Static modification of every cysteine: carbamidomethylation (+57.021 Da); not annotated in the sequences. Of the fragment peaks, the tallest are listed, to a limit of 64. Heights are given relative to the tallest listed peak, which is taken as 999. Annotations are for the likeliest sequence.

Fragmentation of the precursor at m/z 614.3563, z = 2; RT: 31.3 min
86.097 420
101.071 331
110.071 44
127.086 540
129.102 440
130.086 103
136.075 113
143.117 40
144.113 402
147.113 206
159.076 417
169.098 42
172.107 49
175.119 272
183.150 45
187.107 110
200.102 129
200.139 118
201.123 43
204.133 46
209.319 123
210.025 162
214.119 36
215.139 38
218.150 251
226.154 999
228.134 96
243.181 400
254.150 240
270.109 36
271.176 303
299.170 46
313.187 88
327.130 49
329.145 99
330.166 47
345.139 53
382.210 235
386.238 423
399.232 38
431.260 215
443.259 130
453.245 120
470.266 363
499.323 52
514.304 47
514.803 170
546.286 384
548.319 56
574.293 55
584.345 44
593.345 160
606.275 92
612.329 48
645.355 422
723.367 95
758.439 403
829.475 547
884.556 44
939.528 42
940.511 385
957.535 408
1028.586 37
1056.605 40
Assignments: 147.11: y1; 218.15: y2; 431.26: y4; 546.29: y5; 645.36: y6; 758.44: y7; 829.48: y8; 957.54: y9; 1056.61: y10; 271.18: b2; 399.23: b3; 470.27: b4; 129.10: y1-H2O; 130.09: y1-NH3; 200.14: y2-H2O; 201.12: y2-NH3; 939.53: y9-H2O; 940.51: y9-NH3; 254.15: b2-NH3; 382.21: b3-NH3; 453.25: b4-NH3; 144.11: a1; 243.18: a2; 172.11: QA-CO internal; 200.10: QA internal; 214.12: NV internal; 228.13: VQ internal; 299.17: VQA internal; 313.19: QAL internal; 329.15: VDN internal; 86.10: immonium L/I; 101.07: immonium Q
Candidate peptides:
- K[Carbamyl]VQALVDNVAK (high, 90%)
Modifications: carbamylation on K1
Chemical formula: C53H94N16O17
Calculated mass: 1226.6983 Da
Backbone bonds with an ion: 9 of 10
Order not shown by the fragments: N8-V9

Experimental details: The sample was taken from Burkholderia sp. H5.7(2011). Protease: trypsin. Acquired on Q Exactive.